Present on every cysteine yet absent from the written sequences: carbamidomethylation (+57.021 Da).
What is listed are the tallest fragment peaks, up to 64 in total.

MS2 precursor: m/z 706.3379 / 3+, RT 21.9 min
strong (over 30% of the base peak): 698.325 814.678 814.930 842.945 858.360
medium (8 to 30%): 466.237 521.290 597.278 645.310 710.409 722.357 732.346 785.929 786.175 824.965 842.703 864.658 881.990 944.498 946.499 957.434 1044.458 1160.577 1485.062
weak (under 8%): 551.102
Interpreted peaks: 466.237 -> y4 | 597.278 -> y5 +M | 698.325 -> y6 +T | 858.360 -> y7 +C | 957.434 -> y8 +V | 1044.458 -> y9 +S | 944.498 -> b9 | 1160.577 -> b11 +ES
Ranking:
1. VLTKTATNDESVCTMFGSR, 90%
Cleavages seen: 7 of 18 | Precursor neutral mass: 2115.992 Da | Order not shown by the fragments: V1-D9, F16-R19

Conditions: The origin of the sample is Arabidopsis thaliana. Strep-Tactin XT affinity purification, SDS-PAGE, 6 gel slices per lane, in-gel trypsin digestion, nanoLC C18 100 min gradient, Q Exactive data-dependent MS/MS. Cleaved with trypsin. Acquisition instrument: Q Exactive.